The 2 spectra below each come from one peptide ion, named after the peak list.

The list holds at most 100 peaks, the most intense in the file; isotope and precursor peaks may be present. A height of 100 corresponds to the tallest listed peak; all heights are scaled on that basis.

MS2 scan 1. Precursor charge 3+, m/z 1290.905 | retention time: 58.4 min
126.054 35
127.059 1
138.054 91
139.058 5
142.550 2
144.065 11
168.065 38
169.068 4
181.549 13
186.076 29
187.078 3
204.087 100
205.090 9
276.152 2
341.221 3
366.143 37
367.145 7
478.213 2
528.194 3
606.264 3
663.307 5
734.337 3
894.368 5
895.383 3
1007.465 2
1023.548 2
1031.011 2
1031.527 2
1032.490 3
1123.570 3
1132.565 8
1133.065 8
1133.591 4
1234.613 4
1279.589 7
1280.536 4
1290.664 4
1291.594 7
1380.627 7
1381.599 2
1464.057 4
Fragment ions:
138.05 oxonium HexNAc fragment
139.06 oxonium HexNAc fragment isotope
144.07 oxonium HexNAc fragment
168.07 oxonium HexNAc-2H2O
169.07 oxonium HexNAc-2H2O isotope
186.08 oxonium HexNAc-H2O
187.08 oxonium HexNAc-H2O isotope
204.09 oxonium HexNAc
205.09 oxonium HexNAc isotope
276.15 y2
341.22 b3
366.14 oxonium HexHexNAc
367.15 oxonium HexHexNAc isotope
478.21 y4
528.19 oxonium Hex2HexNAc
606.26 y6
663.31 y7
734.34 y8
894.37 y9
1007.47 y10
1031.01 Y0^2
1132.57 Y1^2
1133.07 Y1^2 isotope
1380.63 y14
Putative peptide: QLVLNLTGNTLC(cam)AGGASDEK, glycosylated (about 1810 Da of glycan, composition uncertain)
Match confidence: probable
Alternatives: nothing close
Observed mass: 3869.693 Da

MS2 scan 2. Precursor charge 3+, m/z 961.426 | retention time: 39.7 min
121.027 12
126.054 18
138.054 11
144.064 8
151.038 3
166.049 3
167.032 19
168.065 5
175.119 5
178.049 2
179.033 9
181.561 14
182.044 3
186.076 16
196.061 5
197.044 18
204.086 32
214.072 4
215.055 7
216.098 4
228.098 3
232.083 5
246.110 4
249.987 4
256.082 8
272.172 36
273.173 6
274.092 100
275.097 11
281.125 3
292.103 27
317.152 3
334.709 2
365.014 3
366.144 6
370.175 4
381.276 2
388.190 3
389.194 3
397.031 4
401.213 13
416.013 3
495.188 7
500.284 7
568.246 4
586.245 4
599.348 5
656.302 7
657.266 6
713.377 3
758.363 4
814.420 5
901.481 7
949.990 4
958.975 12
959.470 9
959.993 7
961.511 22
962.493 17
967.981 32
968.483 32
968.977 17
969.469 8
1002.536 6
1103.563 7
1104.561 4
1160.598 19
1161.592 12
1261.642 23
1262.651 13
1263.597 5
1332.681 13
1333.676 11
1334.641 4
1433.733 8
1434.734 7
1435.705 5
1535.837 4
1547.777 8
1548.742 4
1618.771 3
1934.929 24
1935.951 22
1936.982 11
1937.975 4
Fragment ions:
138.05 oxonium HexNAc fragment
144.06 oxonium HexNAc fragment
168.07 oxonium HexNAc-2H2O
175.12 y1
186.08 oxonium HexNAc-H2O
204.09 oxonium HexNAc
216.10 int NT
228.10 b3-H2O
246.11 b3
272.17 y2
273.17 y2 isotope
274.09 oxonium NeuAc-H2O
275.10 oxonium NeuAc-H2O isotope
292.10 oxonium NeuAc
317.15 b4
366.14 oxonium HexHexNAc
370.18 b5-H2O
388.19 b5
401.21 y3
500.28 y4
586.25 b7-NH3
599.35 y5
656.30 b8-H2O
901.48 y8
967.98 Y0^2
968.48 Y0^2 isotope
968.98 Y0^2 2nd isotope
1002.54 y9
1103.56 y10
1104.56 y10 isotope
1160.60 y11
1161.59 y11 isotope
1261.64 y12
1262.65 y12 isotope
1332.68 y13
1333.68 y13 isotope
1433.73 y14
1434.73 y14 isotope
1547.78 y15
1618.77 y16
1934.93 Y0
Putative peptide: TGSAANTATGTTSTNVVEPR and O-linked sugar of composition HexNAc1Hex1NeuAc2 (+947.323 Da), position not fixed by the fragments
Match confidence: probable
Alternatives: nothing close
Observed mass: 2881.256 Da

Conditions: Organism: Homo sapiens. Digestion: trypsin. Instrument: Orbitrap Eclipse; fragmentation: HCD.